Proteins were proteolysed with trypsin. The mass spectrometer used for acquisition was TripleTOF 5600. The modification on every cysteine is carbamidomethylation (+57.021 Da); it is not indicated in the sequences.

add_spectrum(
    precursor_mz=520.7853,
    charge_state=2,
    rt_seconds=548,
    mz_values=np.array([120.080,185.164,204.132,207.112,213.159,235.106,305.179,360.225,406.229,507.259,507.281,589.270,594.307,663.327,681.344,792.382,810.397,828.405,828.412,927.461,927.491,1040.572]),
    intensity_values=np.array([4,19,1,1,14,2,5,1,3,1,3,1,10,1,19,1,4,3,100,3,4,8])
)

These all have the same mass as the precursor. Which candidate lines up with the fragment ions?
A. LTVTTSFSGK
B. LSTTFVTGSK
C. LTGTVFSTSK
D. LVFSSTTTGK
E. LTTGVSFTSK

Final answer: D, LVFSSTTTGK. Matching the b and y ions to the spectrum gives 2 for A, 1 for B, 1 for C, 10 for D and 1 for E.

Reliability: very strong
Identified fragments:
204.132: y2
305.179: y3
406.229: y4
507.281: y5
594.307: y6
681.344: y7
828.412: y8
927.491: y9
213.159: b2
360.225: b3
663.327: y7-H2O
810.397: y8-H2O
185.164: a2
207.112: int FS-CO
235.106: int FS
120.080: imm F